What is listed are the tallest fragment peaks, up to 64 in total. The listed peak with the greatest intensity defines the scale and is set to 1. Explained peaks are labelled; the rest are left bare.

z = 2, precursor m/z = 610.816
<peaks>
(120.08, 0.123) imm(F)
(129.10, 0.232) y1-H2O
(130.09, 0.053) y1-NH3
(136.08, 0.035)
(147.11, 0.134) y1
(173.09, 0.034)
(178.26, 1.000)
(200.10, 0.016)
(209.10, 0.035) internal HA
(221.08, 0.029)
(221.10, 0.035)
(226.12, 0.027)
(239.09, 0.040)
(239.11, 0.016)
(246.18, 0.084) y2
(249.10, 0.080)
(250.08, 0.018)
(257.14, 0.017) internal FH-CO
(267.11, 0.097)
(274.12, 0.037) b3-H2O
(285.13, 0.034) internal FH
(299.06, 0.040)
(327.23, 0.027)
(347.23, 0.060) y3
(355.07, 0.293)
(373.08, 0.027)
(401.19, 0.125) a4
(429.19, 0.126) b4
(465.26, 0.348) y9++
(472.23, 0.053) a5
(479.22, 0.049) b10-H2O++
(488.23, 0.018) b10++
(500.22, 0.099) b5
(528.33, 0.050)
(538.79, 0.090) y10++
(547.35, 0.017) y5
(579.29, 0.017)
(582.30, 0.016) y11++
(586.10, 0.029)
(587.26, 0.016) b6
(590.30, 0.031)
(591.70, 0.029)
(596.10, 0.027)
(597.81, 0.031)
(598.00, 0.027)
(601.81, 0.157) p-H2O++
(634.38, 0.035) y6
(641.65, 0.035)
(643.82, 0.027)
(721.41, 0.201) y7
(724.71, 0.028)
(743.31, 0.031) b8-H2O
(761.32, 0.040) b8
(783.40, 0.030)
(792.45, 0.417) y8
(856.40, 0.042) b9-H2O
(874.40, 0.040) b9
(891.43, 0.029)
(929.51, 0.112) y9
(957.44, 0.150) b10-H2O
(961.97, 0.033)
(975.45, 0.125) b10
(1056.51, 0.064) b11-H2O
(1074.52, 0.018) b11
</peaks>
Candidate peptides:
#1 GSFHASSSLTVK: 99%
Elemental formula: C53H85N15O18; Theoretical neutral mass: 1219.6197 Da; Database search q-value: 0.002; Protein match: IgG receptor FcRn large subunit p51 (FCGRT, P55899); Residues: 255-266; Species: Homo sapiens; Neutral mass: 1219.617 Da; Order not fixed by the main ion series: none

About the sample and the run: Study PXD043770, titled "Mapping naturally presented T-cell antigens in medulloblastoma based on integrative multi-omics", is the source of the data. Sampled organism(s): Homo sapiens. Prep note: protease digestion skipped. Spectra from Orbitrap Fusion Lumos, fragmentation method HCD.